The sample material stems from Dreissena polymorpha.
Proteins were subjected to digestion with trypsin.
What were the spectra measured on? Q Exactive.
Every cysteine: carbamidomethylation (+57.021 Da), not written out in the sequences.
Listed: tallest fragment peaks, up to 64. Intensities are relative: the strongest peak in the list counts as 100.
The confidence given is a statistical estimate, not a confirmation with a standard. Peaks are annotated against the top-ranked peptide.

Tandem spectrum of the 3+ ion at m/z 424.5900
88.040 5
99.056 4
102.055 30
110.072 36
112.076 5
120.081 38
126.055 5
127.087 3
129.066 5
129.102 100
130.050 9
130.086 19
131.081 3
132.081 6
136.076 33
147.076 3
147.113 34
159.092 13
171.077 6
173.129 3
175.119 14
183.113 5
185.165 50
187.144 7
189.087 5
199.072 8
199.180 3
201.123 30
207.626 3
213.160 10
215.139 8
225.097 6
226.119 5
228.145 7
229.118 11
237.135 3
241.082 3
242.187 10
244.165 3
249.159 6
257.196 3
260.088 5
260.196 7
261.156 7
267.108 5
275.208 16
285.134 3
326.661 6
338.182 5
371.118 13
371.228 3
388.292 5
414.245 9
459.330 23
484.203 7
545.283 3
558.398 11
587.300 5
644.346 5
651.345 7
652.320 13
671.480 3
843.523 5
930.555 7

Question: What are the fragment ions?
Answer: 147.113 -> y1+, 275.208 -> y2+, 388.292 -> y3+, 459.330 -> y4+, 558.398 -> y5+, 671.480 -> y6+, 843.523 -> y8+, 930.555 -> y9+, 213.160 -> b2+, 129.102 -> y1-H2O+, 130.086 -> y1-NH3+, 257.196 -> y2-H2O+, 185.165 -> a2+, 260.088 -> int(SGD), 88.040 -> immonium D, 102.055 -> immonium E

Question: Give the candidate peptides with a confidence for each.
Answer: LVESGDLVAIKK
Estimated confidence: confident
Alternatives: n/a

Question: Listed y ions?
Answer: y1, y2, y3, y4, y5, y6, y8 and y9.

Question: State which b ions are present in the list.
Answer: b2.

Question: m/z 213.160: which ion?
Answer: That peak, m/z 213.160, is b2+: the first 2 residues (LV), charge 1+.

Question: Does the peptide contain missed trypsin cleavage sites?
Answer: 1, after K11.